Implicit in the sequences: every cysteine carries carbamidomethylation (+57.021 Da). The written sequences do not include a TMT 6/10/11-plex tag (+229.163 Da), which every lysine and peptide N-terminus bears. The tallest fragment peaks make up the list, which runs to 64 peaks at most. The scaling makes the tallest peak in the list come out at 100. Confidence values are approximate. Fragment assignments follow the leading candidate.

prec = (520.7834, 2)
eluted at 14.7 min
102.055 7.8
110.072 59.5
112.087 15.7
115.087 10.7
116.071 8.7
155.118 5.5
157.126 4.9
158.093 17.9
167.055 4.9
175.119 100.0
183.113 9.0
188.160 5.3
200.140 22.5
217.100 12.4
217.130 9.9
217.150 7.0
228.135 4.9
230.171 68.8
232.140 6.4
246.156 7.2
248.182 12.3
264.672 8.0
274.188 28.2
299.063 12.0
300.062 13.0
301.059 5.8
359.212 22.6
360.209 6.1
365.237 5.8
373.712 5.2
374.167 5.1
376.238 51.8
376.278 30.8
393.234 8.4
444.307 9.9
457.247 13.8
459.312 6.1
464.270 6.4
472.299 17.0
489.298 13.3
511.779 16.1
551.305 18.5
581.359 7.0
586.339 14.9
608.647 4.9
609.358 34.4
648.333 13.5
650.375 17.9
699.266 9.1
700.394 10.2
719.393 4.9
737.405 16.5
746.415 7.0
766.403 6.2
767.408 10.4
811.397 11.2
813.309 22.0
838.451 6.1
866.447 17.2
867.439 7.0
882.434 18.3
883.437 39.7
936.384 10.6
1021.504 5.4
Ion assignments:
175.119  y1 +R
648.333  y6
393.234  b1 +Y
464.270  b2 +A
551.305  b3 +S
650.375  b4 +V
737.405  b5 +S
866.447  b6 +E
158.093  y1-NH3
374.167  y3-NH3
719.393  b5-H2O
365.237  a1
838.451  a6
511.779  precursor-H2O++
102.055  immonium E
112.087  immonium R-NH3
230.171  whole tag
Interpretation: YASVSER
Probability correct: 0.98
Other candidates: none in contention
Modifications: only the fixed ones
Theoretical neutral mass: 1039.5501 Da
Mass error: +2.0 ppm
Matched intensity: 35%
Observed mass: 1039.552 Da
Order taken from the database: none

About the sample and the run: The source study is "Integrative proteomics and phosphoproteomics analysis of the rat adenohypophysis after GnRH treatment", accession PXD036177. Sample source (organism): Rattus norvegicus. Recorded for this sample: material: adenohypophysis; multiplexed conditions: negative control and GnRH (gonadorelin) treated. Digestion was done with trypsin. Acquired on Q Exactive HF with HCD.